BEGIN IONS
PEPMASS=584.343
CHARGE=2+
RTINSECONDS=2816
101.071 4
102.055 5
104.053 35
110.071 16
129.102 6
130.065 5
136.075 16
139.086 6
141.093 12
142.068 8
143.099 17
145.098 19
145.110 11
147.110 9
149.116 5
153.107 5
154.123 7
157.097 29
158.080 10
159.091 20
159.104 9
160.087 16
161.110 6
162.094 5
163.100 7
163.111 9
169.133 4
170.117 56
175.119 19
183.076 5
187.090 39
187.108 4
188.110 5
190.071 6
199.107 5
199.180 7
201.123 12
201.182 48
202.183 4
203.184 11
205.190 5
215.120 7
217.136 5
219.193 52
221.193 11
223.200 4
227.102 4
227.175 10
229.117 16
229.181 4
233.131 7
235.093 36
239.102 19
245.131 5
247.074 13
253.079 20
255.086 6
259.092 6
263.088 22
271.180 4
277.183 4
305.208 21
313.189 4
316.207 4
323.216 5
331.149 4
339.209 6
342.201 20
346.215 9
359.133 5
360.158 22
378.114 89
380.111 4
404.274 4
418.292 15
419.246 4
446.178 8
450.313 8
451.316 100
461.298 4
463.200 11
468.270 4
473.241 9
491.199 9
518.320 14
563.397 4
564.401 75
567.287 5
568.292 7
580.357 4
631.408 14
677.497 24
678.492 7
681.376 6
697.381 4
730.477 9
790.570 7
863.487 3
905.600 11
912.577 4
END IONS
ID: MMDLLLK[iTRAQ8plex], probability 0.90
Elemental formula: C45[13C]7H94N11[15N]O13S2
Calculated monoisotopic mass: 1166.6710 Da
Intensity explained: 33%
Protein's organism: Penaeus vannamei
Residues whose order the peaks leave open: none
Annotated peaks: imm M = 104.053 | a2 = 235.093 | b2 = 263.088 | internal DLL = 342.201 | internal MDL = 360.158 | b3 = 378.114 | y1 = 451.316 | a4 = 463.200 | internal MDLL = 473.241 | b4 = 491.199 | y2 = 564.401 | y4 = 790.570 | y5 = 905.600

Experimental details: Biological source: Penaeus vannamei. The enzyme used for digestion was trypsin. Analysis was carried out on Q Exactive HF.